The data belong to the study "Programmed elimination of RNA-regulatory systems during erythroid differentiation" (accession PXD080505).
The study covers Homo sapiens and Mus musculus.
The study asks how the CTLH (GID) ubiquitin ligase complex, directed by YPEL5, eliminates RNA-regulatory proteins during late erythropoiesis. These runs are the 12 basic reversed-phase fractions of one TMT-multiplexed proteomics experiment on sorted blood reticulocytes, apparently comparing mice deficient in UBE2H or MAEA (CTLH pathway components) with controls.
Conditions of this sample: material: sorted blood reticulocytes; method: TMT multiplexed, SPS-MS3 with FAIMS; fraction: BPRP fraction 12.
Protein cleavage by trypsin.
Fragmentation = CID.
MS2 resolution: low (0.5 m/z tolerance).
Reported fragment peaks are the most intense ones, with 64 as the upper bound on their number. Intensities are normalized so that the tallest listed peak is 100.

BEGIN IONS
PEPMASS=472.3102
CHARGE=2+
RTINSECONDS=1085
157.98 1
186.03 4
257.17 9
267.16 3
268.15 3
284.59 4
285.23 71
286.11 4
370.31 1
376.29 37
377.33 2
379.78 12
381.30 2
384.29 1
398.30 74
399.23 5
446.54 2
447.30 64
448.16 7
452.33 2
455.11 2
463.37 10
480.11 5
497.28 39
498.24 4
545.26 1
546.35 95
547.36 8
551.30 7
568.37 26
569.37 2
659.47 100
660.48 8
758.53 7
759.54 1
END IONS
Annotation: 376.29 [y1], 447.30 [y2], 546.35 [y3], 659.47 [y4], 758.53 [y5], 379.78 [y5^2+], 186.03 [b2], 285.23 [b3], 398.30 [b4], 497.28 [b5], 568.37 [b6], 267.16 [b3-H2O], 268.15 [b3-NH3], 551.30 [b6-NH3], 257.17 [a3], 463.37 [precursor-H2O^2+], 377.33 [y1 iso1], 399.23 [b4 iso1], 448.16 [y2 iso1], 498.24 [b5 iso1], 547.36 [y3 iso1], 569.37 [b6 iso1], 660.48 [y4 iso1], 759.54 [y5 iso1]
Candidate sequences:
#1 NAVIVAK(tmt), near certain
Modifications: a TMT 6/10/11-plex tag on K7
Calculated monoisotopic mass: 942.6065 Da
Precursor mass error: -0.7 ppm
Explained intensity: 96%
Cleavages seen: 5 of 6
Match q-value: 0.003
Neutral mass: 942.606 Da